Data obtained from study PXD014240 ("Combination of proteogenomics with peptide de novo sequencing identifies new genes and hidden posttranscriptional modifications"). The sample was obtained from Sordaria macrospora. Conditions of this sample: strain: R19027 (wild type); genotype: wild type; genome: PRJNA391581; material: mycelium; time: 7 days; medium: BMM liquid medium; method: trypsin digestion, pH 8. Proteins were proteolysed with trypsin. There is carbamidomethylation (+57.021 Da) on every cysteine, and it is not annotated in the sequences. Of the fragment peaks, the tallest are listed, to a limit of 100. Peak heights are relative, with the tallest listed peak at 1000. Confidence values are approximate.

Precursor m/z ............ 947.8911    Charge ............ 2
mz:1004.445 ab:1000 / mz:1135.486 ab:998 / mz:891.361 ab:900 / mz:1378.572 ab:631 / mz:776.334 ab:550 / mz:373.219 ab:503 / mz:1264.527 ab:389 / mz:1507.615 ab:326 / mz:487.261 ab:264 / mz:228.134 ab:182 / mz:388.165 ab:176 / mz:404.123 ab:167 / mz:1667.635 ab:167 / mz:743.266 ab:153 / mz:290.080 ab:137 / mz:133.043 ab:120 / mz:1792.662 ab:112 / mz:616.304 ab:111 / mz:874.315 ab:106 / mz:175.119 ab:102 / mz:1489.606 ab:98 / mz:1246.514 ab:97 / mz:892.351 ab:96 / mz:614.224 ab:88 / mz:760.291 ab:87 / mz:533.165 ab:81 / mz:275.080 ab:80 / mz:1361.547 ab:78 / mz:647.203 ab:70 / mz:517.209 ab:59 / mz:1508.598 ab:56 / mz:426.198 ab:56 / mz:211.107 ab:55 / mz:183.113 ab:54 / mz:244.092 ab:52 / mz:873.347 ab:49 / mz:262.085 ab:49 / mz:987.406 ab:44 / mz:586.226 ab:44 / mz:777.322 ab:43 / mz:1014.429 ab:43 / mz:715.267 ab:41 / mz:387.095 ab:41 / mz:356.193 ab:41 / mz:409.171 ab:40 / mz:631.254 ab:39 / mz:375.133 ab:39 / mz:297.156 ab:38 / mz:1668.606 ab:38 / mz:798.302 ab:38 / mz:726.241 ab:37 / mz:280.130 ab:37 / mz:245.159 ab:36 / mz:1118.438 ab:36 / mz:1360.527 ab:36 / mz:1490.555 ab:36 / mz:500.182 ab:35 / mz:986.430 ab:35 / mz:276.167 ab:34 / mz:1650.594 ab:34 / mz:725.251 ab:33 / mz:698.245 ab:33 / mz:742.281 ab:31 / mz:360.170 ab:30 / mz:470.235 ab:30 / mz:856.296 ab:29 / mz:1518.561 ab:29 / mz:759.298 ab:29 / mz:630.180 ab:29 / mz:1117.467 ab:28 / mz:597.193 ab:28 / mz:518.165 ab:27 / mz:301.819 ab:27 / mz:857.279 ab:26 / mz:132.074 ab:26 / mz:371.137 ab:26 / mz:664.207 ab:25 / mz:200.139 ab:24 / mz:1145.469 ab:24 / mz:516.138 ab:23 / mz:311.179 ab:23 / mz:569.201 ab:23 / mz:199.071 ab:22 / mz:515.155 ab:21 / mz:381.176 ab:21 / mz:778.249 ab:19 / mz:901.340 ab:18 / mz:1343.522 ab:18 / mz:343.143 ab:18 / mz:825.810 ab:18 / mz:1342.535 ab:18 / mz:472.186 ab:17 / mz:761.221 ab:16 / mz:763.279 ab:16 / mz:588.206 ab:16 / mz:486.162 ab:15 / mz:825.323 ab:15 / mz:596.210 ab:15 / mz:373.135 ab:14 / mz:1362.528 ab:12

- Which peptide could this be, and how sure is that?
  LNCENEMLDCENPTR, very high, 99%

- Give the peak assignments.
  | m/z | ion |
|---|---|
| 133.043 | imm C(cam) |
| 175.119 | y1+ |
| 200.139 | a2+ |
| 211.107 | b2-NH3+ |
| 228.134 | b2+ |
| 244.092 | EN internal |
| 262.085 | CE-CO internal |
| 275.080 | NC internal |
| 276.167 | y2+ |
| 290.080 | CE internal |
| 356.193 | y3-NH3+ |
| 360.170 | a3+ |
| 371.137 | b3-NH3+ |
| 373.135 | ENE internal |
| 373.219 | y3+ |
| 375.133 | NEM internal |
| 388.165 | b3+ |
| 404.123 | NCE internal |
| 470.235 | y4-NH3+ |
| 487.261 | y4+ |
| 500.182 | b4-NH3+ |
| 517.209 | b4+ |
| 518.165 | NCEN internal |
| 533.165 | CENE internal |
| 614.224 | b5-NH3+ |
| 616.304 | y5+ |
| 631.254 | b5+ |
| 742.281 | b6-H2O+ |
| 743.266 | b6-NH3+ |
| 760.291 | b6+ |
| 776.334 | y6+ |
| 825.323 | y13-H2O++ |
| 825.810 | y13-NH3++ |
| 873.347 | y7-H2O+ |
| 891.361 | y7+ |
| 986.430 | y8-H2O+ |
| 1004.445 | y8+ |
| 1117.467 | y9-H2O+ |
| 1135.486 | y9+ |
| 1246.514 | y10-H2O+ |
| 1264.527 | y10+ |
| 1361.547 | y11-NH3+ |
| 1378.572 | y11+ |
| 1489.606 | y12-H2O+ |
| 1507.615 | y12+ |
| 1667.635 | y13+ |

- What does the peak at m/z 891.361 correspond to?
  m/z 891.361 corresponds to y7+, i.e. the last 7 residues (DCENPTR), charge 1+.

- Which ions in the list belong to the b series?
  b2, b3, b4, b5 and b6.

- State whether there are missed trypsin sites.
  No.

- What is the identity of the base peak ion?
  The peak at m/z 1004.445 belongs to y8+, i.e. the last 8 residues (LDCENPTR), charge 1+.